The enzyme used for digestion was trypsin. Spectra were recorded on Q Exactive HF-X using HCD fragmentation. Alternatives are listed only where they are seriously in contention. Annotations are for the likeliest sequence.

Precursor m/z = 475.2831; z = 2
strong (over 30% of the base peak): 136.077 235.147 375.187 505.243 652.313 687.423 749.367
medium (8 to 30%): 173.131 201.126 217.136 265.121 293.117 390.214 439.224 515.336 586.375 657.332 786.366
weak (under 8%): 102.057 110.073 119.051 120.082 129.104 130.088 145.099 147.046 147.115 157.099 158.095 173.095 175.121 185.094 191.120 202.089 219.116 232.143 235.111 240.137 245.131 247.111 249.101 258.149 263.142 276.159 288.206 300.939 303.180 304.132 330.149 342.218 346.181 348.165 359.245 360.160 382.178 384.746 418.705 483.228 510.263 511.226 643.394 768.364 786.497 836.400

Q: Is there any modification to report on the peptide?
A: Modifications to report: none.

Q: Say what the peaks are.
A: y1 at 175.121 | y2 at 288.206 | y3 at 359.245 | y5 at 515.336 | y6 at 586.375 | y7 at 687.423 | y8 at 786.497 | b2 at 263.142 | y1-NH3 at 158.095 | y3-NH3 at 342.218 | y8-H2O^2+ at 384.746 | b2-H2O at 245.131 | b3-H2O at 346.181 | a2 at 235.147 | imm Y at 136.077

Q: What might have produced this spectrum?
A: YVTAGVAIR
Confidence: almost certain, 99%
Runners-up: nothing close
Apparently also in the isolation window: ISPFDSAGR, charge 2, m/z 475.25; its peaks: b2 at 201.126 | y2 at 232.143 | y3 at 303.180 | y4 at 390.214 | y5 at 505.243 | y6 at 652.313 | y7 at 749.367 | y8 at 836.400